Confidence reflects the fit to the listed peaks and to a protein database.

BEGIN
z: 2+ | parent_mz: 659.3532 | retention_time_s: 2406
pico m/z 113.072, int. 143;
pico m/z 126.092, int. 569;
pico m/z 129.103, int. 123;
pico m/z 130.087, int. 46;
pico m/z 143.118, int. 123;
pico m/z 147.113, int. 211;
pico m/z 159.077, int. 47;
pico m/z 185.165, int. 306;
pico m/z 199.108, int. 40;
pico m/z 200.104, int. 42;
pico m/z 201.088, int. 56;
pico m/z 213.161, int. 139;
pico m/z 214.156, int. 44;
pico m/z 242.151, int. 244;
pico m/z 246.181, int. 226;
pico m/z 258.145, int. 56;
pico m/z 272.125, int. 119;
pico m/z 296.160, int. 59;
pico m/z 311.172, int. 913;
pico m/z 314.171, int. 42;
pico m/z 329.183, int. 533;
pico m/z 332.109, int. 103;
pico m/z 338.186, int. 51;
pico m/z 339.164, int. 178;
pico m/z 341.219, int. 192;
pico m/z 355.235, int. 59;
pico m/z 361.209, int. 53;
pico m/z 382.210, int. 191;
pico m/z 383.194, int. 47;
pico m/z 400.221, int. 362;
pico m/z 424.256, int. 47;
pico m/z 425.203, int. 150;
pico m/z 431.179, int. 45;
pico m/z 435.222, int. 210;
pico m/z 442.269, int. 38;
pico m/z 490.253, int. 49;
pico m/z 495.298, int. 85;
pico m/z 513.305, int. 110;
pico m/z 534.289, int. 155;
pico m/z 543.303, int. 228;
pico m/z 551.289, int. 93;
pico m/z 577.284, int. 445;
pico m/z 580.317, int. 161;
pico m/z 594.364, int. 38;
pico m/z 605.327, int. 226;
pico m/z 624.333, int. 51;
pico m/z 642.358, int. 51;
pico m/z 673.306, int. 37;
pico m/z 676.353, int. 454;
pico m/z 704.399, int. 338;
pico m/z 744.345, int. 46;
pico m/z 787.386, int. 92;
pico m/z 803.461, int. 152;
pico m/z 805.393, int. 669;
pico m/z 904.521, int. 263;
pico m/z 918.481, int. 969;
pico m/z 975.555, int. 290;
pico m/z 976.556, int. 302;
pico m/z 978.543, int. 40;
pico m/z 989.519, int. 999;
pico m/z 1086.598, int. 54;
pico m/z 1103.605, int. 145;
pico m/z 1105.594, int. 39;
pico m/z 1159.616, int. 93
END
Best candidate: ASK[Acetyl]ALEVSEDVK [likely, 70%]; or [Acetyl]-ASKALEVSEDVK [long shot, 30%]
The fragments leave the site open.
Source protein: Melanoma-associated antigen D2 (MAGED2, Q9UNF1)
Taxon: Homo sapiens
Precursor neutral mass: 1316.692 Da
Fragment annotation for the leading candidate:
- 126.092: K(ac)-NH3 immonium
- 129.103: y1-H2O
- 130.087: y1-NH3
- 143.118: K(ac) immonium
- 147.113: y1
- 159.077: b2
- 214.156: K[Acetyl]A-CO internal
- 242.151: K[Acetyl]A internal
- 246.181: y2
- 258.145: SK[Acetyl] internal
- 296.160: ALE-H2O internal
- 311.172: b3-H2O
- 314.171: ALE internal
- 329.183: b3
- 332.109: SED internal
- 355.235: K[Acetyl]AL internal
- 361.209: y3
- 382.210: b4-H2O
- 383.194: b4-NH3
- 400.221: b4
- 431.179: VSED internal
- 442.269: SK[Acetyl]AL internal
- 490.253: y4
- 495.298: b5-H2O
- 513.305: b5
- 577.284: y5
- 580.317: y10++
- 624.333: b6-H2O
- 676.353: y6
- 787.386: y7-H2O
- 805.393: y7
- 918.481: y8
- 989.519: y9
- 1159.616: y10

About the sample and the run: Source organism: Homo sapiens. Proteins were cut into peptides with trypsin. Precursor fragmentation: HCD.